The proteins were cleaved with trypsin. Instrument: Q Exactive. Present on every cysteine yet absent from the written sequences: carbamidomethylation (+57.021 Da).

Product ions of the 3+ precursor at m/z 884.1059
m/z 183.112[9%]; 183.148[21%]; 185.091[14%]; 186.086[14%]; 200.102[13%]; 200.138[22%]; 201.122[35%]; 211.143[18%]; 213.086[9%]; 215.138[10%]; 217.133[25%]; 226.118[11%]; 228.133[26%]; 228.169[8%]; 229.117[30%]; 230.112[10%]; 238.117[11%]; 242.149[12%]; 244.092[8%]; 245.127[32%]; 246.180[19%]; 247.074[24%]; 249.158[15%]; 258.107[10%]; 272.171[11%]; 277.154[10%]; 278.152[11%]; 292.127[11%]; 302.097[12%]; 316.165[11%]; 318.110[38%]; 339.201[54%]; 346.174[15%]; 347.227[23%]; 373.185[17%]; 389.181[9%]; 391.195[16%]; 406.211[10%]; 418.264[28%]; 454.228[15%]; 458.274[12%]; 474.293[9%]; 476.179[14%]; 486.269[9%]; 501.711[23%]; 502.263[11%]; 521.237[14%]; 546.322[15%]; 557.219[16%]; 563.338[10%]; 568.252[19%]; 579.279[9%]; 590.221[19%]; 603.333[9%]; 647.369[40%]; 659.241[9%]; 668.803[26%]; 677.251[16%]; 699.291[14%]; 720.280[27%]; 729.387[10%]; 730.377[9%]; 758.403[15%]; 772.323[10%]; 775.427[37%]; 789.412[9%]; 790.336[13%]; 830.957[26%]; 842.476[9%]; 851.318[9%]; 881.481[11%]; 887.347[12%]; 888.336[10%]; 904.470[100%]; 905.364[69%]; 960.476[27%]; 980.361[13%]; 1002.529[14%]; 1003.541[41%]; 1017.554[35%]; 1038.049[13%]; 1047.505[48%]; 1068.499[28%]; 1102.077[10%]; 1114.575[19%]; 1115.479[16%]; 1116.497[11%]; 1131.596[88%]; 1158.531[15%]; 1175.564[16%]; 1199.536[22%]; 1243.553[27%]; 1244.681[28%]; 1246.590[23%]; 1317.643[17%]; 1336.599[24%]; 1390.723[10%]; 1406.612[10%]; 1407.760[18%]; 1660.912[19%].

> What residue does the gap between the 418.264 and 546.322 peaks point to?
The spacing comes out at 128.058. That corresponds to glutamine (Q), residue mass 128.059.

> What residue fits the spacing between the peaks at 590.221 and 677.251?
The gap comes to 87.030. The residue that fits is serine (S), residue mass 87.032.

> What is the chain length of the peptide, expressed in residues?
23 residues in total.

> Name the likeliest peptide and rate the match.
VESNCSLDPLQYLNIEQTQATVK
Conf.: very strong

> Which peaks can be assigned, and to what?
* 201.122 = a2
* 228.169 = y2-H2O
* 229.117 = b2
* 246.180 = y2
* 339.201 = internal PLQ
* 347.227 = y3
* 391.195 = internal YLN
* 418.264 = y4
* 454.228 = internal DPLQ
* 476.179 = internal CSLD
* 502.263 = internal PLQY
* 546.322 = y5
* 590.221 = b5
* 647.369 = y6
* 659.241 = b6-H2O
* 677.251 = b6
* 729.387 = internal PLQYLN
* 758.403 = y7-NH3
* 772.323 = b7-H2O
* 775.427 = y7
* 790.336 = b7
* 887.347 = b8-H2O
* 888.336 = b8-NH3
* 904.470 = y8
* 905.364 = b8
* 1017.554 = y9
* 1114.575 = y10-NH3
* 1131.596 = y10
* 1243.553 = b11
* 1244.681 = y11
* 1390.723 = y12-NH3
* 1406.612 = b12
Probable co-eluting peptide: DMAIHMADTFIDQMK (2+, m/z 883.90): b2 247.074, y2 278.152, b3 318.110, y3 406.211, y4 521.237, b5 568.252, b6 699.291, y9 1068.499, y10 1199.536, y11 1336.599